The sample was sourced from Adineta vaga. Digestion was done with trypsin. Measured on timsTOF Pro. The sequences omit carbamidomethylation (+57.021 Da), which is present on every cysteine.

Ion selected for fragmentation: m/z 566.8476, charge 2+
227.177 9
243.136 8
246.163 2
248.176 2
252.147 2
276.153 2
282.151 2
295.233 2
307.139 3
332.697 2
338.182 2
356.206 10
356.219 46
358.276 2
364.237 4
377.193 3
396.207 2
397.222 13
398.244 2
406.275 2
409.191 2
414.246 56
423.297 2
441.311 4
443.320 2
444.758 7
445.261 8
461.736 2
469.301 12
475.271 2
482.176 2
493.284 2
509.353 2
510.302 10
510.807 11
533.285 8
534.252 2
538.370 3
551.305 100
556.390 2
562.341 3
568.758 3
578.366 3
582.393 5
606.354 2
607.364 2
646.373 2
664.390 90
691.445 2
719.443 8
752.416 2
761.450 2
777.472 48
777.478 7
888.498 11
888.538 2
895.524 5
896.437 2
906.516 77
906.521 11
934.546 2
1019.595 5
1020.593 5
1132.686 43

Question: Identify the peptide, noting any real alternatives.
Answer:
- LLEIIHPAAR (confident)

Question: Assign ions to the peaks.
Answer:
b2+: 227.177
y5++: 276.153
y6++: 332.697
b3+: 356.219
internal-IIH: 364.237
internal-HPAA: 377.193
y4-NH3+: 397.222
y4+: 414.246
y8-H2O++: 444.758
b4+: 469.301
y9++: 510.302
y9++ isotope: 510.807
y5+: 551.305
b5+: 582.393
y6+: 664.390
a6+: 691.445
b6+: 719.443
y7+: 777.472
y8-H2O+: 888.498
y8+: 906.516
y9+: 1019.595
y9+ isotope: 1020.593
prec+: 1132.686

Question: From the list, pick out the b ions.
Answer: b2, b3, b4, b5 and b6.